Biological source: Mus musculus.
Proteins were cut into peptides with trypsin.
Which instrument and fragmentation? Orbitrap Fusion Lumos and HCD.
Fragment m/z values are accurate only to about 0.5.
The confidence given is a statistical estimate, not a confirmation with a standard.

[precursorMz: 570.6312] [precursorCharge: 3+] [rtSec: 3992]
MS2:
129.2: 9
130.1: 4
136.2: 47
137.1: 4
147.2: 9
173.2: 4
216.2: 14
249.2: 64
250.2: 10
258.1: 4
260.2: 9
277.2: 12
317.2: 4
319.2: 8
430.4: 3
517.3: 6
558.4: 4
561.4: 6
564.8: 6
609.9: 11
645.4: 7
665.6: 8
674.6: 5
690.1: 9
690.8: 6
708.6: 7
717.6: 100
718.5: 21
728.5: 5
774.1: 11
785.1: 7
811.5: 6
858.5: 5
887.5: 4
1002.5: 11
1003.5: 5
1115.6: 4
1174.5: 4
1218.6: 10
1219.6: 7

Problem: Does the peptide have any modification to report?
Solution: No.

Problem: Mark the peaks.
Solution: 129.2: y(1)-H2O | 136.2: immonium Y | 147.2: y(1) | 249.2: a(2) | 260.2: y(2) | 277.2: b(2) | 517.3: y(4) | 558.4: y(9) 2+ | 564.8: prec-H2O 3+ | 609.9: y(10) 2+ | 645.4: y(5) | 665.6: y(11)-NH3 2+ | 717.6: y(12) 2+ | 774.1: y(13) 2+ | 887.5: y(7) | 1002.5: y(8) | 1003.5: y(8) isotope | 1115.6: y(9) | 1218.6: y(10) | 1219.6: y(10) isotope

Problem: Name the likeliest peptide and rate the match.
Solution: YISQCIDEIKQELK
Conf.: near certain
Other possibilities: nothing close

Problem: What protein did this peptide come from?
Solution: AP-3 complex subunit delta-1 (Ap3d1, O54774), residues 35 to 48.

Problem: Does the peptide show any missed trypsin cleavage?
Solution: Total missed: 1 (after K10).

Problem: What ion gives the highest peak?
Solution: The annotation at m/z 717.6 is y(12) 2+, which stands for the last 12 residues (SQCIDEIKQELK), charge 2+.

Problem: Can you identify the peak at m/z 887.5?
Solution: The peak at m/z 887.5 is assigned to y(7), which represents the last 7 residues (EIKQELK), charge 1+.